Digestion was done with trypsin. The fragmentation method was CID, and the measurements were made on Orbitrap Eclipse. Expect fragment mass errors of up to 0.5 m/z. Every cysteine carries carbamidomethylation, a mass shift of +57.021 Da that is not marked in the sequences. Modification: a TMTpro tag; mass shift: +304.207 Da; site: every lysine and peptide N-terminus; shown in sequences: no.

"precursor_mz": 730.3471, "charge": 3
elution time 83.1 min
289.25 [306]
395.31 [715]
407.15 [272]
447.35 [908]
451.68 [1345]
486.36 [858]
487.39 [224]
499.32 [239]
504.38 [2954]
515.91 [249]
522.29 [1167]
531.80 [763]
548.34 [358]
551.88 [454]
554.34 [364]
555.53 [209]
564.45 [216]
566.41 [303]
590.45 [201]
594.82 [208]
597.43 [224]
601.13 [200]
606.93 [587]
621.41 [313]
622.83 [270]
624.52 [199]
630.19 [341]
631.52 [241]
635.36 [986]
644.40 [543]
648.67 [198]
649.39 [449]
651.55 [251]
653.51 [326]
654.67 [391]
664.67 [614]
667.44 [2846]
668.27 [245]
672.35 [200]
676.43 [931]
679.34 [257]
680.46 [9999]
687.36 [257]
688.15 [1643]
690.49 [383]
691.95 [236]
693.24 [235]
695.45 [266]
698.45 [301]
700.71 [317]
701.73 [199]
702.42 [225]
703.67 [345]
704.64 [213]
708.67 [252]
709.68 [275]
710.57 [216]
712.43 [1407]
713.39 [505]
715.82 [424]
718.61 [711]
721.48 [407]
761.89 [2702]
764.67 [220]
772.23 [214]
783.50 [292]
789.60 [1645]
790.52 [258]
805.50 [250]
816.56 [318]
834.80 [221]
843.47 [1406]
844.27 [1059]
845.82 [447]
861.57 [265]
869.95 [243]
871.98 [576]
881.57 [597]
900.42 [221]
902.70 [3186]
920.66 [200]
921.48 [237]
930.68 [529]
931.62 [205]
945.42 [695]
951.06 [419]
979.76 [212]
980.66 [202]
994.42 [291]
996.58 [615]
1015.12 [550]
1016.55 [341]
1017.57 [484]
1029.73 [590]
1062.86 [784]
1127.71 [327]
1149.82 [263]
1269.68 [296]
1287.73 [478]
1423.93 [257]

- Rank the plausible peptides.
    AGDQIICMDDVYGGTNR (confident)

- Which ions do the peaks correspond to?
  y2	289.25
y4	447.35
y5-H2O	486.36
y5	504.38
b3	548.34
y10++	564.45
b8++	597.43
y11-H2O++	635.36
y11++	644.40
y6-H2O	649.39
y6	667.44
y6 isotope	668.27
b4	676.43
b10++	712.43
b11++	761.89
b5	789.60
b5 isotope	790.52
b12++	843.47
y8	881.57
b6	902.70
y9	996.58
y10	1127.71
y11	1287.73
b10	1423.93

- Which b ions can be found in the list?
  b3, b4, b5, b6, b8, b10, b11 and b12.

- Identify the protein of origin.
  Cystathionine gamma-lyase (CTH, P32929), residues 103 to 119.

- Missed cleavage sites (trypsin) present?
  No site was missed.